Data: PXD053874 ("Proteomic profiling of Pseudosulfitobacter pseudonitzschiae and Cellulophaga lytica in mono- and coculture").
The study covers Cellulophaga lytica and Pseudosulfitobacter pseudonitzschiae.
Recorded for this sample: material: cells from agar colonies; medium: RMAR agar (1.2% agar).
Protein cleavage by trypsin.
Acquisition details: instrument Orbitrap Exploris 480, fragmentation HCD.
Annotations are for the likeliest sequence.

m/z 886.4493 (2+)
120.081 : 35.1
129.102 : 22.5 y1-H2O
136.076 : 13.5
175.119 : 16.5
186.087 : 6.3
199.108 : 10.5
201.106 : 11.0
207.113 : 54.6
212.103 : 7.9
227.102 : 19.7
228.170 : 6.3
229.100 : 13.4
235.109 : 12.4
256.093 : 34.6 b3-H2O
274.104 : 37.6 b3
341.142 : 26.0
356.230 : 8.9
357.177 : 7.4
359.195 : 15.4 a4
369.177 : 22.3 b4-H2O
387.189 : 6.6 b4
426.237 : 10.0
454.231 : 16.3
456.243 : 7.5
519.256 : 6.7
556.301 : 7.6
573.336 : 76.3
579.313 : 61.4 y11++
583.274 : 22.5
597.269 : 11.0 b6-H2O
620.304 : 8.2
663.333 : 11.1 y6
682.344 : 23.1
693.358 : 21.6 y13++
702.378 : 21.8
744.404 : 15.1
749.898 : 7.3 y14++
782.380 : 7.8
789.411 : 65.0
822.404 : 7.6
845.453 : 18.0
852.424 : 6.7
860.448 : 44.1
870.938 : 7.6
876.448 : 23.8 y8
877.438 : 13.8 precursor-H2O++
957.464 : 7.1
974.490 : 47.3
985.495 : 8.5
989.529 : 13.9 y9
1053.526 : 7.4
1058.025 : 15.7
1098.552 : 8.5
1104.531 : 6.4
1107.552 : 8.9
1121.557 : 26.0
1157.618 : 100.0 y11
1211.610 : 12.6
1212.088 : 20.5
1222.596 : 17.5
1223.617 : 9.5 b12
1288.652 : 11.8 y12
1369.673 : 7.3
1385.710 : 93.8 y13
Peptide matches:
1) N[Deamidated]GTLPMPAINVNDSVTK: secure, 98%
Modified residues: deamidation on N1 | Elemental formula: C75H126N20O27S | Calculated mass: 1770.8822 Da | Intensity explained: 39% | Bonds covered: 8 of 16 | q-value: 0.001 | Protein: Adenosylhomocysteinase (ahcY, F0RE81) | Protein positions: 176-192 | Taxon: Cellulophaga lytica | Order not shown by the fragments: N1-T3, P7-A8, N10-V11, D13-K17